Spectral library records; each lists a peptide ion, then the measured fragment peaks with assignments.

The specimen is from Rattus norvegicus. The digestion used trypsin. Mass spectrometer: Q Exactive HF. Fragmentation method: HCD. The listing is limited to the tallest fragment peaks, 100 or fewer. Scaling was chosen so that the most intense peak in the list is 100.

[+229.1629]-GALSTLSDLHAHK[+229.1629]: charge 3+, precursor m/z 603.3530
1295.706 (2) b_11
1224.665 (5) b_10
1087.624 (45) b_9
1086.614 (2)
1059.613 (6)
1036.569 (3) y_7
977.517 (2)
974.537 (78) b_8
973.528 (2)
956.516 (3) b_8-H2O
949.535 (2) y_6
902.544 (3)
876.531 (2)
859.507 (3) b_7
834.509 (2) y_5
826.967 (7)
825.952 (8)
825.444 (2)
818.966 (2)
781.435 (5)
780.944 (7)
772.461 (4)
771.927 (2)
733.393 (2)
726.382 (2)
726.033 (2)
725.900 (3)
725.388 (2)
721.430 (11) y_4
716.891 (3) b_12^2
703.397 (2)
659.395 (2) b_5
648.365 (13) b_11^2
634.362 (4)
625.851 (3) y_9^2
625.345 (2)
612.844 (22) b_10^2
598.846 (19)
597.345 (6) parent-H2O^3
594.356 (2)
590.840 (2)
590.330 (5)
584.373 (79) y_3
583.369 (4)
576.338 (2)
566.359 (2) y_3-H2O
558.345 (3) b_4
533.789 (5)
530.316 (2)
523.313 (2)
518.789 (2) y_7^2
515.333 (2)
513.412 (2)
513.335 (96) y_2
512.332 (3)
495.321 (4) y_2-H2O
487.271 (4)
484.738 (2)
417.762 (41) y_5^2
417.259 (2)
400.241 (4)
376.276 (60) y_1
375.270 (2)
361.219 (32) y_4^2
352.212 (4)
330.271 (2)
328.153 (2)
322.188 (8) int(LHA)
313.170 (2)
304.285 (2)
292.689 (14) y_3^2
257.171 (17) y_2^2
251.150 (17) int(LH)
248.181 (66)
247.178 (4)
234.124 (3)
230.171 (28) whole tag
227.112 (2)
223.156 (5) int(LH-CO)
216.839 (3)
216.820 (6)
216.800 (4)
216.778 (2)
216.754 (2)
216.730 (3)
216.707 (3)
216.678 (15)
216.648 (2)
209.104 (17) int(HA)
192.076 (2)
181.109 (6) int(HA-CO)
166.061 (5)
156.076 (2)
138.066 (2)
120.844 (2)
120.080 (2)
110.080 (2)
110.072 (100) imm H
110.063 (2)
108.279 (2)
Confidence: near certain

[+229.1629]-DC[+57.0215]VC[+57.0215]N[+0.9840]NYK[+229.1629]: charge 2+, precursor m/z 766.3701
1377.613 (5)
1375.622 (9)
1374.627 (8)
1373.729 (6)
1372.738 (2)
1359.606 (1)
1357.579 (2)
1312.523 (3)
1309.510 (4)
1308.519 (1)
1302.571 (2)
1209.499 (2)
1187.555 (2) y_7
1186.657 (2)
1124.410 (4)
1073.377 (1)
1049.474 (2)
1027.512 (2) y_6
1016.564 (7)
1009.380 (4)
994.445 (2)
992.459 (16)
945.522 (19)
928.438 (4) y_5
926.482 (5)
896.431 (1)
895.441 (3)
879.354 (18) b_5
877.425 (3)
848.467 (1)
782.336 (3)
768.407 (4) y_4
764.324 (2) b_4
763.388 (2)
757.850 (5) parent-NH3^2
757.409 (3)
756.923 (2)
756.816 (2)
749.378 (2)
748.375 (2)
738.352 (1)
735.367 (15)
734.843 (44)
734.430 (7)
733.944 (13)
733.828 (100)
725.318 (5)
724.821 (2)
722.415 (2)
720.853 (2)
696.390 (1)
691.307 (6)
682.298 (2)
676.351 (3)
675.320 (3)
653.384 (22) y_3
637.304 (2)
623.289 (3)
605.385 (9)
604.297 (3) b_3
590.235 (2)
589.321 (3)
586.341 (18)
576.303 (2) a_3
572.226 (2)
558.346 (1)
544.228 (2)
539.341 (3) y_2
539.207 (10)
515.304 (14)
508.786 (1)
508.259 (1)
505.230 (3) b_2
504.333 (1)
487.311 (2)
475.209 (22)
458.282 (12)
430.287 (1)
416.235 (8)
388.239 (2)
376.276 (10) y_1
345.198 (11) b_1
343.255 (6)
329.240 (3)
315.260 (4)
301.245 (1)
273.212 (1)
248.181 (3)
241.130 (1)
230.171 (27) whole tag
218.173 (2)
218.151 (1)
188.160 (2)
176.160 (2)
175.156 (2)
175.119 (6)
173.150 (2)
158.092 (1)
133.043 (1) imm C(cam)
110.072 (1)
Confidence: near certain

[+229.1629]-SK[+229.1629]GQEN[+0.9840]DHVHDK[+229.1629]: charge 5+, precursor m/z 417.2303
679.352 (8)
676.341 (11)
629.376 (7)
628.364 (20) y_3
612.307 (7) y_8^2
609.824 (9) b_7^2
603.298 (17) y_8-H2O^2
587.294 (49)
584.254 (5)
552.816 (6)
552.307 (13) b_6^2
547.771 (12) y_7^2
521.259 (6)
514.304 (6)
494.795 (11) b_5^2
491.306 (23) y_2
490.260 (7) y_6^2
480.312 (8)
456.232 (12)
440.229 (6)
430.275 (24) b_4^2
414.032 (7)
412.213 (7)
410.555 (6)
409.212 (13)
408.730 (19)
408.233 (16)
400.278 (16)
400.228 (9)
399.237 (20)
395.871 (10)
395.529 (8)
395.205 (6)
386.236 (7)
385.741 (51)
385.226 (15)
382.957 (6)
376.276 (45) y_1
374.759 (19)
367.233 (23)
366.244 (21) b_3^2
361.211 (18)
357.913 (11)
350.720 (9)
346.976 (27)
344.974 (6)
344.201 (23)
337.736 (10) b_2^2
329.239 (6)
328.961 (5)
327.178 (8) y_6^3
304.297 (9)
301.209 (13)
288.832 (10) y_5^3
272.173 (5)
253.095 (8)
248.182 (15)
247.198 (70)
246.158 (5) y_2^2
237.168 (7)
230.171 (69) whole tag
217.971 (6)
217.954 (5)
217.919 (5)
217.657 (29)
217.632 (33)
216.135 (14)
185.071 (5)
175.119 (97)
158.093 (12)
157.126 (10)
156.077 (12)
151.039 (6)
148.178 (4)
136.076 (8)
133.061 (6)
131.703 (5)
120.081 (14)
112.087 (12)
110.080 (8)
110.072 (100) imm H
102.932 (4)
102.056 (18) imm E
101.071 (11) imm Q
Confidence: near certain

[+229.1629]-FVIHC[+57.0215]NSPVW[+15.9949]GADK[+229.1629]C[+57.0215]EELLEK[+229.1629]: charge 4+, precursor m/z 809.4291
1175.122 (13) y_16^2
1160.571 (9)
1118.100 (20) y_15^2
1109.566 (10) y_15-NH3^2
1087.561 (15) b_7
1083.495 (9)
1082.486 (9)
1077.534 (8)
1076.565 (12)
1074.575 (100) y_14^2
1073.541 (28)
1066.564 (9)
1027.191 (9)
1026.041 (18) y_13^2
1020.031 (32)
1019.511 (26)
1018.495 (16)
1002.508 (9)
1000.518 (9) b_6
985.451 (8)
976.513 (79) y_12^2
968.515 (13)
938.483 (11)
937.967 (15)
898.471 (8)
888.439 (17)
879.436 (11)
875.478 (81) y_11^2
860.522 (8) y_5
846.967 (17) y_10^2
838.905 (12)
835.739 (8)
829.910 (9)
822.365 (8)
805.424 (23) parent-NH3^4+i
805.175 (22) parent-NH3^4
804.923 (14) parent-H2O^4
804.087 (8)
803.434 (8)
800.423 (12)
781.447 (45)
778.116 (11)
777.445 (14)
775.393 (25)
775.056 (13)
773.390 (10)
769.393 (10)
760.410 (10)
753.937 (29) y_8^2
743.382 (10) b_10^2
731.489 (15) y_4
729.384 (8)
726.452 (43) b_4
718.368 (13)
716.722 (12) y_14^3
698.455 (9) a_4
680.355 (49)
680.023 (14)
675.350 (11)
674.355 (22)
642.341 (32) b_9^2
633.832 (8) b_9-NH3^2
628.344 (13)
618.405 (24) y_3
592.811 (13) b_8^2
589.392 (69) b_3
583.802 (9) b_8-H2O^2
553.936 (10)
547.283 (10)
544.282 (65) b_7^2
541.748 (10)
537.273 (10)
535.276 (45) b_7-H2O^2
530.284 (25)
505.319 (31) y_2
500.766 (43) b_6^2
486.770 (11) y_6-NH3^2
476.307 (22) b_2
473.328 (9)
455.260 (19)
443.745 (26) b_5^2
432.257 (15)
429.749 (16)
398.239 (12)
376.276 (56) y_1
363.728 (25) b_4^2
261.124 (8)
248.181 (27)
230.171 (42) whole tag
216.649 (19)
216.624 (17)
175.119 (16)
175.087 (9)
169.133 (13)
136.076 (19)
133.043 (14) imm C(cam)
120.081 (17) imm F
110.072 (50) imm H
104.053 (10)
101.072 (8)
Confidence: very likely

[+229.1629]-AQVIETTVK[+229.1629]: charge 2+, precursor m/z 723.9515
1294.697 (4)
1293.755 (9)
1292.767 (17)
1291.746 (17)
1290.761 (24)
1289.767 (22)
1288.756 (10)
1223.677 (7)
1217.723 (8)
1146.697 (8) y_8
1054.584 (4)
1053.611 (6) b_8-H2O
1018.623 (10) y_7
1006.503 (16)
1005.994 (9)
1005.492 (5)
977.528 (4)
972.549 (8) b_7
954.537 (4) b_7-H2O
919.567 (18) y_6
871.508 (6) b_6
862.502 (4)
819.393 (4)
806.490 (13) y_5
770.460 (12) b_5
741.403 (9)
718.375 (6)
718.038 (12)
717.703 (8)
717.390 (4)
716.407 (4)
715.922 (9)
715.434 (22) parent-NH3^2
714.955 (14) parent-H2O^2
714.405 (7)
709.385 (4)
706.393 (19)
705.886 (16)
702.068 (4)
701.937 (9)
701.446 (4)
692.416 (7)
691.404 (100)
690.402 (34)
687.318 (12)
686.404 (3)
680.415 (7)
677.443 (13) y_4
665.910 (4)
648.861 (5)
643.362 (5)
641.425 (14) b_4
633.370 (4)
617.358 (5)
586.346 (8)
577.339 (13)
576.391 (7) y_3
559.331 (21)
556.295 (5)
528.336 (22) b_3
504.335 (4)
500.342 (8) a_3
492.308 (5)
489.366 (4)
487.308 (3)
477.330 (4)
475.346 (8) y_2
471.318 (4)
458.283 (43)
447.317 (5)
433.300 (5)
430.284 (9)
429.269 (25) b_2
424.771 (4)
410.778 (4)
376.276 (62) y_1
329.239 (45)
301.245 (21)
301.208 (22) b_1
273.211 (12) a_1
248.181 (20)
230.197 (4)
230.171 (98) whole tag
229.168 (4)
216.856 (6)
216.837 (8)
216.818 (5)
216.799 (4)
176.160 (8)
175.156 (7)
175.119 (24)
173.150 (8)
169.133 (4)
136.076 (10)
133.043 (4)
120.081 (12)
112.087 (4)
110.072 (18)
102.056 (4) imm E
101.071 (6) imm Q
Confidence: near certain

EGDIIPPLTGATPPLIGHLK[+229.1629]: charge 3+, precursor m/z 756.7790
1357.697 (5)
1229.602 (6)
1204.745 (5) y_9
1146.560 (5)
1103.715 (31) y_8
1083.575 (16)
1074.486 (8)
1072.594 (7)
1064.602 (5)
1033.501 (19)
1030.512 (5)
1020.571 (8)
1019.583 (12)
1012.543 (12)
948.543 (8)
945.516 (5)
934.432 (28)
916.419 (15)
914.994 (9)
890.419 (32)
872.525 (6)
871.033 (52) y_15^2
870.530 (6)
866.458 (5)
865.472 (18)
864.469 (9)
862.018 (6) y_15-H2O^2
843.440 (10)
833.382 (10)
822.499 (6) y_14^2
801.455 (6)
796.515 (6) y_5
763.395 (5)
736.380 (7)
730.384 (23)
729.492 (100)
728.488 (8)
718.398 (13)
717.429 (7) y_12^2
684.435 (6)
683.443 (17) y_4
673.354 (5)
658.399 (13) y_11-NH3^2
654.428 (8)
643.408 (19)
642.313 (5)
639.347 (5)
638.352 (18)
626.417 (6) y_3
620.337 (6)
610.413 (28)
610.332 (26)
594.261 (5)
581.024 (41)
552.363 (20) y_8^2
536.307 (11)
528.268 (7) b_5
508.249 (13)
500.274 (7) a_5
489.361 (18) y_2
473.326 (6)
467.718 (9)
458.713 (13)
456.340 (80)
448.238 (6)
445.713 (10)
428.342 (6)
422.225 (6)
415.184 (25) b_4
409.242 (7) int(PPLT)
397.169 (5) b_4-H2O
387.188 (21) a_4
377.697 (6)
376.277 (34) y_1
370.164 (6)
369.178 (13)
343.254 (36)
315.261 (7)
308.196 (7) int(IPP)
304.304 (5)
302.098 (28) b_3
298.119 (35)
296.195 (5)
284.086 (11) b_3-H2O
263.138 (6)
248.180 (5)
243.133 (7)
230.170 (29) whole tag
215.139 (7)
213.086 (7)
211.143 (5)
201.123 (11)
197.129 (11)
183.148 (6)
175.119 (12)
173.128 (7)
136.075 (5)
120.081 (44)
110.072 (11) imm H
101.071 (5)
Confidence: near certain